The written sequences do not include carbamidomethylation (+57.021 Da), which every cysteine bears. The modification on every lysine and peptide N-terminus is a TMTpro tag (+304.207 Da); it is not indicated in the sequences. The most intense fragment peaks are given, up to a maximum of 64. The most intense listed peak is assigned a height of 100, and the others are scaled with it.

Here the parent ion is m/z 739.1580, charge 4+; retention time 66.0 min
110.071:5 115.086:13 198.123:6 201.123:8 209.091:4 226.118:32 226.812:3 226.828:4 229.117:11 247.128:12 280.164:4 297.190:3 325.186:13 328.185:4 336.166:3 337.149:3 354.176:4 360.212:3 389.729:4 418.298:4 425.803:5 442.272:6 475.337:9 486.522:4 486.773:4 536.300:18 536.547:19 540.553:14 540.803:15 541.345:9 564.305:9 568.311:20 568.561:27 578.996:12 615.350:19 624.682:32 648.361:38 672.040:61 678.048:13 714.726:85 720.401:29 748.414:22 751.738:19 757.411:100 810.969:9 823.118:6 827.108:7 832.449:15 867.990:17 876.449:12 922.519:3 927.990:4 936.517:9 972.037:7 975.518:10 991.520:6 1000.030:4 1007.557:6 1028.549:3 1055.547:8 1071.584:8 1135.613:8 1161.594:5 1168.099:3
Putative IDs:
1. LKVYAGNEHNHAAQQPQVLDI | secure, 99%
Mods: only the fixed ones | Molecular formula: C119[13C]14H211N33[15N]4O38 | Calculated monoisotopic mass: 2952.6067 Da | Precursor mass error: -1.3 ppm | Intensity explained: 58% | Bond coverage: 13 of 20 | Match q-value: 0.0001 | Neutral mass: 2952.603 Da
Ions assigned:
ion	m/z
y2	247.128
y3	360.212
b1	418.298
b2(2+)	425.803
b3(2+)	475.337
b9(2+)	810.969
b10(2+)	867.990
b10(3+)	578.996
b11(2+)	936.517
b11(3+)	624.682
b12(2+)	972.037
b12(3+)	648.361
b13(2+)	1007.557
b13(3+)	672.040
b14(2+)	1071.584
b14(3+)	714.726
b15(2+)	1135.613
b15(3+)	757.411
b17(3+)	832.449
y2-H2O	229.117
internal QP-CO	198.123
internal QP	226.118
internal PQV	325.186
internal VLD	328.185
internal QQP	354.176
immonium H	110.071

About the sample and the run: enzyme=trypsin. Spectrometer: Orbitrap Fusion Lumos.